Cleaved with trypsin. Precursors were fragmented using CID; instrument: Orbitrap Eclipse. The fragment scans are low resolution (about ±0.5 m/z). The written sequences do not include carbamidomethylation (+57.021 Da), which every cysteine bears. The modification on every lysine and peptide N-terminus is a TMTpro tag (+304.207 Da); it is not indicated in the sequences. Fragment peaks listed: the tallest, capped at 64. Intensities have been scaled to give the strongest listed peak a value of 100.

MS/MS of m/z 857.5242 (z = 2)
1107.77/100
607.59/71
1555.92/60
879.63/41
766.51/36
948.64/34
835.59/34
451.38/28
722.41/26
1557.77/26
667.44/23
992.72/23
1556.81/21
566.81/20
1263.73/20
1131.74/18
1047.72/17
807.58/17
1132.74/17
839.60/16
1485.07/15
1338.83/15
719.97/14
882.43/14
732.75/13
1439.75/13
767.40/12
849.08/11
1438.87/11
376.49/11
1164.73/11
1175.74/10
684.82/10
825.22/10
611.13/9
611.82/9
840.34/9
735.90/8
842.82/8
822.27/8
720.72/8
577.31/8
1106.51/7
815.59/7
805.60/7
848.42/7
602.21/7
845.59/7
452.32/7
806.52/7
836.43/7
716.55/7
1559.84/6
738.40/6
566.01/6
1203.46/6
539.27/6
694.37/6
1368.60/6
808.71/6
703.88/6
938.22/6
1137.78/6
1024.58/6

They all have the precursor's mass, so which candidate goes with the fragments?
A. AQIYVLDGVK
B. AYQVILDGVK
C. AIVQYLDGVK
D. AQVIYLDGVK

Answer: B
Ion types: b and y; matched: 11 for A, 17 for B, 12 for C and 12 for D.

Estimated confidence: confident, 99%
Annotation:
b1 376.49
y1 451.38
y1 13C 452.32
b2 539.27
y3 607.59
b3 667.44
y4 722.41
a4 738.40
b4 766.51
b4 13C 767.40
y5 835.59
y5 13C 836.43
b5 879.63
y6 948.64
b6 992.72
y7 1047.72
b7 1107.77
b8 1164.73
y8 1175.74
b9 1263.73
y9 1338.83